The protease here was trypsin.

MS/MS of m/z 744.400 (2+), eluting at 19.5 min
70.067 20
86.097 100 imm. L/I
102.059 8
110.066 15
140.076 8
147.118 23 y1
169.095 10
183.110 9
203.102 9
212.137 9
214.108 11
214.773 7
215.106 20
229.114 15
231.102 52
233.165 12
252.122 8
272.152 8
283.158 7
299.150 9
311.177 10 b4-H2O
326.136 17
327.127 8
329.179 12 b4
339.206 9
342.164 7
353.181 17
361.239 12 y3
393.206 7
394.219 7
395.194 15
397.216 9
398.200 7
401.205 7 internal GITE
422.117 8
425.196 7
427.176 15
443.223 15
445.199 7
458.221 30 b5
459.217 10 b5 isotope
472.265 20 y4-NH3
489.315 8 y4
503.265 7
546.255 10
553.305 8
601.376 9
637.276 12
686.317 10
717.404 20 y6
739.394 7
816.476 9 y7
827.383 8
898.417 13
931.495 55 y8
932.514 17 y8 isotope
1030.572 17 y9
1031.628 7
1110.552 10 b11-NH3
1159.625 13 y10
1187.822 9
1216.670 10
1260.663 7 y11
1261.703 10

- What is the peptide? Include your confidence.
  GGITEVDVEVQTLK - 99%

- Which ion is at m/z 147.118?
  That peak, m/z 147.118, is y1: the last residue (K), charge 1+.

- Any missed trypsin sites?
  No site was missed.